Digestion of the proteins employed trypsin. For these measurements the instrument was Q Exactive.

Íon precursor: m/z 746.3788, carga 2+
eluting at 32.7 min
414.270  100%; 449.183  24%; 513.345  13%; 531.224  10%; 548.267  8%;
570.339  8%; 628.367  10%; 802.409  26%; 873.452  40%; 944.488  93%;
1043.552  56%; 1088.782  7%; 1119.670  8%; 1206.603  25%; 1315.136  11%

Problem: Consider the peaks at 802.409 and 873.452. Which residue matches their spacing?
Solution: Observed difference: 71.043. Matching residue: alanine (A). Residue mass: 71.037.

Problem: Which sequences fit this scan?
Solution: ADVYVAAC[Propionamide]DVPGIK
Posterior probability: 90%
Also possible: none found

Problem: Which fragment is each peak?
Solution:
  414.27 y4
  944.49 y9
  1043.55 y10
  873.45 y8
  802.41 y7
  1206.60 y11
  513.35 y5
  628.37 y6
  548.27 b5

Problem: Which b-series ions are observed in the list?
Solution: b5.